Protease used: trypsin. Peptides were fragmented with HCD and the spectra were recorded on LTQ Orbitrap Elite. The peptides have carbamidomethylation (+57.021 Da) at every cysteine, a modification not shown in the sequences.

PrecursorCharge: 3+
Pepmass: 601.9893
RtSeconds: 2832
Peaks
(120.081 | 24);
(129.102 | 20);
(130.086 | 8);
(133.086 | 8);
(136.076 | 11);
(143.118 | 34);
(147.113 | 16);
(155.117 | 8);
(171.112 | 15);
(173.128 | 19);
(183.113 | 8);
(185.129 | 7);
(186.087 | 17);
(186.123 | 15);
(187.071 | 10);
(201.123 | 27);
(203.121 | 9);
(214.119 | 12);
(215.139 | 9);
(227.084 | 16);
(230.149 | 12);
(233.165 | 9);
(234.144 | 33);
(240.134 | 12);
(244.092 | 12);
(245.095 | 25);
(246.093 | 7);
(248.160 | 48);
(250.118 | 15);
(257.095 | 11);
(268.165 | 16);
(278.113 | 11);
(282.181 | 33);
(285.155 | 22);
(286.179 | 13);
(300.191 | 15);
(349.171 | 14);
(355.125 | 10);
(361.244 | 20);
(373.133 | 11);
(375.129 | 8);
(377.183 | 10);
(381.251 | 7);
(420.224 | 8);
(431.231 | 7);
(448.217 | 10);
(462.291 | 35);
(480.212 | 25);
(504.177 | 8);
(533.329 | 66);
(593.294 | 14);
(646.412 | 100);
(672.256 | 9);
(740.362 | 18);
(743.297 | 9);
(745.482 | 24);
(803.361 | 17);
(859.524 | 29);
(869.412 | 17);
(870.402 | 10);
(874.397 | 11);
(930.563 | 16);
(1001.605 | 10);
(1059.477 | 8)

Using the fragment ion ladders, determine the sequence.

Precursor neutral mass is 1802.946 Da (m/z 601.9893, charge state 3+).

Stepping through the y ions from the C-terminus, beginning from water plus a proton (19.018):
y1 147.113: +128.095 = K
y2 248.160: +101.047 = T
y3 361.244: +113.084 = L/I
y4 462.291: +101.047 = T
y5 533.329: +71.038 = A
y6 646.412: +113.083 = L/I
y7 745.482: +99.070 = V
y8 859.524: +114.042 = N
y9 930.563: +71.039 = A
y10 1001.605: +71.042 = A
Between the last y ion and the whole peptide (MH+): 802.35 = a gap (residues unknown)

b series, N-terminal residue first, counted from a proton (1.007):
b2 201.123: +200.116 = perhaps L/I + S, or T + V (order unknown)
b3 300.191: +99.068 = V
b4 431.231: +131.040 = M
b? 803.361: +372.130 = a gap (residues unknown)
b? 874.397: +71.036 = A
b? 1059.477: +185.080 = perhaps A + N, or G + Q (order unknown)

Reading, N- to C-terminus: {200.116}VM{372.130}AANVLATLTK (unresolved stretches are given as masses). Read L as L or I.

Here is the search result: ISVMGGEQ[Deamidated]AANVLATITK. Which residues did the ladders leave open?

The gap of 200.116 is IS, calculated 200.116.
The gap of 372.130 is GGEQ[Deamidated], calculated 372.128.
The peptide's calculated mass is 1802.945 Da.

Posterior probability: 0.90
Ion assignments: [(646.41, "y6"), (533.33, "y5"), (248.16, "y2"), (462.29, "y4"), (282.18, "b3-H2O"), (859.52, "y8"), (201.12, "b2"), (745.48, "y7"), (285.16, "internal ANV"), (361.24, "y3"), (129.10, "y1-H2O"), (173.13, "a2"), (803.36, "b8"), (186.09, "internal AN"), (930.56, "y9"), (147.11, "y1"), (186.12, "internal NV-CO"), (300.19, "b3"), (244.09, "internal GGE"), (230.15, "y2-H2O"), (214.12, "internal NV"), (373.13, "internal GGEQ[Deamidated]"), (874.40, "b9"), (187.07, "internal GE"), (1001.61, "y10"), (215.14, "internal TI"), (183.11, "b2-H2O"), (130.09, "y1-NH3"), (1059.48, "b11"), (185.13, "internal LA"), (431.23, "b4")]